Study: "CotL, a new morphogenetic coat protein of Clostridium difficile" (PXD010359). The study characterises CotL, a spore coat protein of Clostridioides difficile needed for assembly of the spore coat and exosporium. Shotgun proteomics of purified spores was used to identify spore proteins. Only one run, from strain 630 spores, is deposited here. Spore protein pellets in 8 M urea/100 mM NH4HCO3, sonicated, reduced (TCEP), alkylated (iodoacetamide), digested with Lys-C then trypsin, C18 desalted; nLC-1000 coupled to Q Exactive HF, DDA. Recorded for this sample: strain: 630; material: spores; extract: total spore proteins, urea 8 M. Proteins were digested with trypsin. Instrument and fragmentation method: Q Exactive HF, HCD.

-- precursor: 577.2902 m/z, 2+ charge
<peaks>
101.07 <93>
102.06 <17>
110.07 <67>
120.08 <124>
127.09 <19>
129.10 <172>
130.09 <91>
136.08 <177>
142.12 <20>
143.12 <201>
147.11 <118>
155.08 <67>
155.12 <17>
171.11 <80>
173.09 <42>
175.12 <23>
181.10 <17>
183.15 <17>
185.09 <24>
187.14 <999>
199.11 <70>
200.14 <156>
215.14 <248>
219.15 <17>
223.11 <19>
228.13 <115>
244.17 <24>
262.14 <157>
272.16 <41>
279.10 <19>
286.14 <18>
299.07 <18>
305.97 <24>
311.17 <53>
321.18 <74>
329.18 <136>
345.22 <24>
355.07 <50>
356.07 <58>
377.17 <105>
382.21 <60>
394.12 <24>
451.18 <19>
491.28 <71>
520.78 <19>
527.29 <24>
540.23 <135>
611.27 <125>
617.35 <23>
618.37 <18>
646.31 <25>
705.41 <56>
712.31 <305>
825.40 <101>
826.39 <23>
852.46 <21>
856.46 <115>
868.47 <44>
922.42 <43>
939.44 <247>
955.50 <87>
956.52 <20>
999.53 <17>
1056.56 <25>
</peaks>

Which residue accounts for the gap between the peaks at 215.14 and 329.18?
They sit 114.04 apart, and that matches asparagine (N) (residue mass 114.04).

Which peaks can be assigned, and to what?
187.14 → a(2)
712.31 → y(6)
215.14 → b(2)
939.44 → y(8)
136.08 → imm. Y
129.10 → y(1)-H2O
262.14 → y(2)
200.14 → int. LN-CO
329.18 → b(3)
540.23 → y(4)
611.27 → y(5)
147.11 → y(1)
228.13 → int. LN
377.17 → y(3)
825.40 → y(7)
130.09 → y(1)-NH3
155.08 → int. TA-H2O
311.17 → b(3)-H2O
922.42 → y(8)-NH3
173.09 → int. TA
394.12 → int. YDD
279.10 → int. YD
451.18 → int. TAYD

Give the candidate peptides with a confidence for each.
TLNITAYDDK (prob. 0.99)

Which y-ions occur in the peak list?
y1, y2, y3, y4, y5, y6, y7 and y8.

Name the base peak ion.
That's a(2) at m/z 187.14, in other words the first 2 residues (TL), charge 1+, minus CO.

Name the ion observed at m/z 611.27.
m/z 611.27 = y(5); the last 5 residues (AYDDK), charge 1+.